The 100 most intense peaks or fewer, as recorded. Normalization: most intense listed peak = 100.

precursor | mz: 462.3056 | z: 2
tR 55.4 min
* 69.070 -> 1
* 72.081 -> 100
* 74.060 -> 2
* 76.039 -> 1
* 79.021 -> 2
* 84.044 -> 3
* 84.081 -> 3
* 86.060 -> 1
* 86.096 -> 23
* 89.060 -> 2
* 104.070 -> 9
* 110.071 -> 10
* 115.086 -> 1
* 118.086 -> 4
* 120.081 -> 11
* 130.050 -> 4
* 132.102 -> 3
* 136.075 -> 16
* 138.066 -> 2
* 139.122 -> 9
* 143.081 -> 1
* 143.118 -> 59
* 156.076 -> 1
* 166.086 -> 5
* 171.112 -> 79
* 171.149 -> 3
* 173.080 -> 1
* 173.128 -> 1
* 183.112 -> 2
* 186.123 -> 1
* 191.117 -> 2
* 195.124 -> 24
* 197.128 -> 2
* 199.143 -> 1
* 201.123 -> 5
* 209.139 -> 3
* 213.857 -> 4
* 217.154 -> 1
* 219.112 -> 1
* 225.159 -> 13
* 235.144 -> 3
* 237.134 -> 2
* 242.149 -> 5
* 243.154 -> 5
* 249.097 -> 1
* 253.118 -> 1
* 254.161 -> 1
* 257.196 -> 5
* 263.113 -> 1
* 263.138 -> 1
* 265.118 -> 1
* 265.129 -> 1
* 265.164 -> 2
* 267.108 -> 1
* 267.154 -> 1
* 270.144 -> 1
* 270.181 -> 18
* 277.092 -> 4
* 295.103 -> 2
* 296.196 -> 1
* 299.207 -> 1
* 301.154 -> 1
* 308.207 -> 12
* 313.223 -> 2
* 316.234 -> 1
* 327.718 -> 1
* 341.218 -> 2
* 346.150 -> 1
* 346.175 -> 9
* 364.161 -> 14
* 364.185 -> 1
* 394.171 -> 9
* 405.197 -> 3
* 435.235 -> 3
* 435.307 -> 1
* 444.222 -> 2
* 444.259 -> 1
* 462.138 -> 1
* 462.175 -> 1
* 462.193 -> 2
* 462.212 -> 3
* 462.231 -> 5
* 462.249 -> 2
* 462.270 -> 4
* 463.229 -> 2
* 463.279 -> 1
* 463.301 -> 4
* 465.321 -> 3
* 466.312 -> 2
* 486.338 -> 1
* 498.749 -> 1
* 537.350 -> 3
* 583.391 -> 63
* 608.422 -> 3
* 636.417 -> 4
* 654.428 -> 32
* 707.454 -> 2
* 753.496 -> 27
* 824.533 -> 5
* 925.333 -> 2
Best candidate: VAVAPRLVV (confidence 0.99)
Mods: none
Chemical formula: C43H78N12O10
Calculated monoisotopic mass: 922.5964 Da
Precursor error: +0.3 ppm
Backbone bonds with an ion: 7 of 8
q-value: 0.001
Measured neutral mass: 922.597 Da
Residues the ladder does not order: R6-L7
Assigned peaks: 118.09 is y1, 217.15 is y2, 486.34 is y4, 583.39 is y5, 654.43 is y6, 327.72 is y6^2, 753.50 is y7, 824.53 is y8, 171.11 is b2, 270.18 is b3, 341.22 is b4, 707.45 is b7, 199.14 is y2-H2O, 143.12 is a2, 313.22 is a4, 242.15 is internal AVA, 254.16 is internal PR, 466.31 is internal PRLV, 72.08 is Imm-V, 86.10 is Imm-L/I

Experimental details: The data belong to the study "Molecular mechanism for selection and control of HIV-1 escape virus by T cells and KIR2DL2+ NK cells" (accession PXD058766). The study's record names Homo sapiens and Human immunodeficiency virus 1. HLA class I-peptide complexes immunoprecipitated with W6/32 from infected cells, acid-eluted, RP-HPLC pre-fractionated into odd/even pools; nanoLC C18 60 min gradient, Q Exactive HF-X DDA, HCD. Conditions of this sample: strain: CD4.221-C*12:02; material: B lymphoblastoid cells; treatment: HIV-1 NL4-3 infection; genotype: virus wild type; time: 3 days post infection; extract: HLA class I peptides (W6/32 immunoprecipitation); fraction: odd fraction pool. The experiment did not involve protease digestion of the sample.